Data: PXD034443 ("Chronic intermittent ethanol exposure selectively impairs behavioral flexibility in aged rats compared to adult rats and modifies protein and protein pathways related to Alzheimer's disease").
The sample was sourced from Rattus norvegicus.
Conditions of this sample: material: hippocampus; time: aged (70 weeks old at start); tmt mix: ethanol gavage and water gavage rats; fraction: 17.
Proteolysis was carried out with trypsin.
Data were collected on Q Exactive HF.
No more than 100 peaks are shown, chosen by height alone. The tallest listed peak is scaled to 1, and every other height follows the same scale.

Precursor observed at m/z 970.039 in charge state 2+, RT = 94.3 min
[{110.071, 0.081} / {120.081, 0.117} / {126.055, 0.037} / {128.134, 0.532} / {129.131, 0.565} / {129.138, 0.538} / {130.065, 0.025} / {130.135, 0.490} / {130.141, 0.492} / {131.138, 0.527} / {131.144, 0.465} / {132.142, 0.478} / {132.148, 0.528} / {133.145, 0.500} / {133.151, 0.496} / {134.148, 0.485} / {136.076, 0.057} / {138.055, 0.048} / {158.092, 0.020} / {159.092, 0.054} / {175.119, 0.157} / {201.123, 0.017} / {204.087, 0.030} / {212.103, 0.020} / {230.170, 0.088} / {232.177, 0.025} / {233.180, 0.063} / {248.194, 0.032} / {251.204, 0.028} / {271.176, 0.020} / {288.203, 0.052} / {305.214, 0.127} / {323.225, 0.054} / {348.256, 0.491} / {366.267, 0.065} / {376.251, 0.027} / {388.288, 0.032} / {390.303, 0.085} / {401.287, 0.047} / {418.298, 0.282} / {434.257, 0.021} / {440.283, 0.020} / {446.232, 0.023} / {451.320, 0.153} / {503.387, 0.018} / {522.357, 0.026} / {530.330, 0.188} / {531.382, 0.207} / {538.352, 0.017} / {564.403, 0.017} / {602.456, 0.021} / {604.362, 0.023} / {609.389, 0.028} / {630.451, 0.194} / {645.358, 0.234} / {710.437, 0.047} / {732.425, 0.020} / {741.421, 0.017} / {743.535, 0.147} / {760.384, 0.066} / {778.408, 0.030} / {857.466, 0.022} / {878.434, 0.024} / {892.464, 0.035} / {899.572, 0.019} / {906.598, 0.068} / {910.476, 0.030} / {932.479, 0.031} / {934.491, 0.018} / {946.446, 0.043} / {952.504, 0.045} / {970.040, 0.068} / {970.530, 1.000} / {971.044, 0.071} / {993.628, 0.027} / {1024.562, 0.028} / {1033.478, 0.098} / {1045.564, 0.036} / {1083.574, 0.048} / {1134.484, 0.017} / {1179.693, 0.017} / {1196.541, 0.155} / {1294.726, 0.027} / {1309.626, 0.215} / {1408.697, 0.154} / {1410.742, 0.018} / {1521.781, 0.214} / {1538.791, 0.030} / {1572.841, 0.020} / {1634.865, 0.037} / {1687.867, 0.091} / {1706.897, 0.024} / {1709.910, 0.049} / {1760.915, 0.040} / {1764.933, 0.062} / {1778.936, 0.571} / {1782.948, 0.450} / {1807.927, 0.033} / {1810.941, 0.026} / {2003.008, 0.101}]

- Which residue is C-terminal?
  It is arginine (R).

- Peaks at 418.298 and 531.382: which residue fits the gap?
  Taking the difference yields 113.084, in agreement with leucine or isoleucine (L/I), residue mass 113.084.

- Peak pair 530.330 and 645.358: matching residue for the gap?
  Observed difference: 115.028. Matching residue: aspartate (D). Residue mass: 115.027.

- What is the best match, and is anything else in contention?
  (tmtpro)-LLVLYSGEDDELLR (confidence 99%)

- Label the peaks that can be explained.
  129.131: tag reporter; 129.138: tag reporter; 128.134: tag reporter; 132.148: tag reporter; 131.138: tag reporter; 133.145: tag reporter; 133.151: tag reporter; 130.141: tag reporter; 130.135: tag reporter; 134.148: tag reporter; 132.142: tag reporter; 131.144: tag reporter; 418.298: b1; 645.358: y5; 1309.626: y11; 1521.781: y13; 531.382: b2; 630.451: b3; 530.330: y4; 175.119: y1; 1196.541: y10; 1408.697: y12; 743.535: b4; 305.214: tag ion; 1033.478: y9; 390.303: a1; 970.040: p 2+; 906.598: b5; 760.384: y6; 136.076: immonium Y; 288.203: y2; 401.287: y3; 946.446: y8; 1538.791: b11; 1294.726: b9; 993.628: b6; 602.456: a3; 158.092: y1-NH3; 271.176: y2-NH3; 503.387: a2; 1179.693: b8

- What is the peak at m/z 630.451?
  m/z 630.451, ion b3, the first 3 residues (LLV), charge 1+.

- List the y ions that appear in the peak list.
  y1, y2, y3, y4, y5, y6, y8, y9, y10, y11, y12 and y13.